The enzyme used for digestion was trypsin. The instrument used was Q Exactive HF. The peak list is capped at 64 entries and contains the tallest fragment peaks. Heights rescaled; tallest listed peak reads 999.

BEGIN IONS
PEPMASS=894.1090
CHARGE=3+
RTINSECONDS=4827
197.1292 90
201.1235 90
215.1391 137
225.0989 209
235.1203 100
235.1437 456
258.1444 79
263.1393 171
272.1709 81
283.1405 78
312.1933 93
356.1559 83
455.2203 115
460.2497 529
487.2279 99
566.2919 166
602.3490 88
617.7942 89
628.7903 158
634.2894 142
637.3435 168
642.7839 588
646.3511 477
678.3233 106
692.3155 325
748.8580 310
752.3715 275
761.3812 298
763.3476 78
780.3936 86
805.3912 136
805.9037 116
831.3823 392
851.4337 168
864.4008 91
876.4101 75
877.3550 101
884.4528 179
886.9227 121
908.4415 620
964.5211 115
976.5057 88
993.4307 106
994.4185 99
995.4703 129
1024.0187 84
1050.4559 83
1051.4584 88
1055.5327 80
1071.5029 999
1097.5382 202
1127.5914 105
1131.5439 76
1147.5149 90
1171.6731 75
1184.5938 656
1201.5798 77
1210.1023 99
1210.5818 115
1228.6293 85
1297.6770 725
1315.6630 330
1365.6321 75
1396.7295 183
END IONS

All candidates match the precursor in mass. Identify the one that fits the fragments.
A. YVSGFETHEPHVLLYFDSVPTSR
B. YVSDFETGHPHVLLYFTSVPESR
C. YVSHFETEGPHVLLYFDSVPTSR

Choose C, YVSHFETEGPHVLLYFDSVPTSR. Matched b and y ions: 17 for A, 2 for B and 24 for C.

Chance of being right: 0.99
Annotated peaks: int VP at 197.1292 | int SH at 225.0989 | int PH at 235.1203 | a2 at 235.1437 | b2 at 263.1393 | y4 at 460.2497 | b4 at 487.2279 | b5 at 634.2894 | b11^2+ at 642.7839 | y6 at 646.3511 | b12^2+ at 692.3155 | b13^2+ at 748.8580 | y7 at 761.3812 | b6 at 763.3476 | b14^2+ at 805.3912 | b7 at 864.4008 | b15^2+ at 886.9227 | y8 at 908.4415 | b8 at 993.4307 | y18^2+ at 1024.0187 | b9 at 1050.4559 | b9 M+1 at 1051.4584 | y9 at 1071.5029 | y19^2+ at 1097.5382 | b10 at 1147.5149 | y10 at 1184.5938 | b21^2+ at 1210.1023 | y11 at 1297.6770 | b12-18 at 1365.6321 | y12 at 1396.7295